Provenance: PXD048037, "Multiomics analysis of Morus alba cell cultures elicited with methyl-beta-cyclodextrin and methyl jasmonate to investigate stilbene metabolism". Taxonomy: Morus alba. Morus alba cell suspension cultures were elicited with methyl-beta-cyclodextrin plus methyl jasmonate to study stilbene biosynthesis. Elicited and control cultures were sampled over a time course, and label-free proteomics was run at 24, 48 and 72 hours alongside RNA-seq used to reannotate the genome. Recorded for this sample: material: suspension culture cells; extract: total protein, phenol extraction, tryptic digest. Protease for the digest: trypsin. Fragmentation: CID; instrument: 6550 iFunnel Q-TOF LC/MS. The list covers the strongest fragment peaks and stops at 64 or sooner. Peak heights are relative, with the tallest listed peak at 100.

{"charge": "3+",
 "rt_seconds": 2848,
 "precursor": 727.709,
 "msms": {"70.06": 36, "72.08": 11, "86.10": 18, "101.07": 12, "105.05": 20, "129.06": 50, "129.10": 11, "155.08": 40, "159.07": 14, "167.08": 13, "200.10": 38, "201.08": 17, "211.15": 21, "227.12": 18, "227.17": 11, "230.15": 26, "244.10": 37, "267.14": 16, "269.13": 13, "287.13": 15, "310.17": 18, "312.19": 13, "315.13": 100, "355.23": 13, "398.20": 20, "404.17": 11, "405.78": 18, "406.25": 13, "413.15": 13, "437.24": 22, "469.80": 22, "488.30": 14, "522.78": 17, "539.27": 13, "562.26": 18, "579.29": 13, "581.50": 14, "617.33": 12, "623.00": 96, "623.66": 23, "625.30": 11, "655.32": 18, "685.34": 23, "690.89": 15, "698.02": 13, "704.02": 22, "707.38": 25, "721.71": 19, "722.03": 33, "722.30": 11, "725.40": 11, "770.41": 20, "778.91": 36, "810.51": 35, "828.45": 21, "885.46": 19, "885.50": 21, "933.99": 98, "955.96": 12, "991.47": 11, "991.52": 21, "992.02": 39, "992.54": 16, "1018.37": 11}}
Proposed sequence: AGADPNVTDEDGTKPILVAAAR 90%
Molecular formula: C92H153N27O34
Monoisotopic mass: 2180.1073 Da
Explained intensity: 45%
From protein: Putative ankyrin repeat protein (L484_024564, W9RTB3)
Stretches of unproven order: A1-G2, T8-T13, P15-R22
Fragment assignments: 315.13: b4; 933.99: y18++; 129.06: b2; 992.02: y19++ isotope; 200.10: b3; 70.06: imm. P; 778.91: y15++; 810.51: y8; 722.03: precursor-NH3+++; 469.80: y9++; 991.52: y19++; 828.45: y16++; 770.41: y15-NH3++; 885.46: y17++; 721.71: precursor-H2O+++; 86.10: imm. L/I; 287.13: a4; 355.23: int LVAA; 101.07: a2; 72.08: imm. V; 625.30: b7